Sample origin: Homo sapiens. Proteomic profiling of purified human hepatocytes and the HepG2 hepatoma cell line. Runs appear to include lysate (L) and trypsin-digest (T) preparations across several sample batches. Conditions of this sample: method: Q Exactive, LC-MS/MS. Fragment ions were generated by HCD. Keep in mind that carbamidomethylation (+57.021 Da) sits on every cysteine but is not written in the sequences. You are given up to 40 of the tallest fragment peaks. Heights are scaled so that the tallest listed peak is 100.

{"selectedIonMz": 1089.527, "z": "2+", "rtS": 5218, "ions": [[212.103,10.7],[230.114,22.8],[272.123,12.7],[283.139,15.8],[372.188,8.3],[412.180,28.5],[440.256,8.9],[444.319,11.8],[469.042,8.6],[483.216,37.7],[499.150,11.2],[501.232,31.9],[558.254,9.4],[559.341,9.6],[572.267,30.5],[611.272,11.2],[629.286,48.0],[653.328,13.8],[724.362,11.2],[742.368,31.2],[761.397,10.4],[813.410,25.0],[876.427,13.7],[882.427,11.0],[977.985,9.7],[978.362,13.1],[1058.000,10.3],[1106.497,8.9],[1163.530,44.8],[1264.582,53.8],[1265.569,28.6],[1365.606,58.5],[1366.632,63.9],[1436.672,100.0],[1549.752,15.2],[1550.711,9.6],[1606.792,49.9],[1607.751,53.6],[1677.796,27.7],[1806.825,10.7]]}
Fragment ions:
444.319 y4
559.341 y5 +D
761.397 y7 +SD
876.427 y8 +D
1163.530 y11 +GTE
1264.582 y12 +T
1436.672 y14 +AT
1549.752 y15 +I
1606.792 y16 +G
1677.796 y17 +A
1806.825 y18 +E
230.114 b3 +AAS
372.188 b5 +AA
501.232 b6 +E
572.267 b7 +A
629.286 b8 +G
742.368 b9 +I
813.410 b10 +A
212.103 b3-H2O
283.139 b4-H2O
483.216 b6-H2O
611.272 b8-H2O
724.362 b9-H2O
272.123 internal-AAE
Call: AASAAEAGIATTGTEDSDDALLK
Certainty: 0.99
Theoretical neutral mass: 2177.0336 Da
Explained intensity: 65%
Cleavages seen: 13 of 22
Measured neutral mass: 2177.039 Da
Stretches of unproven order: A1-S3, G13-E15, S17-D18, A20-K23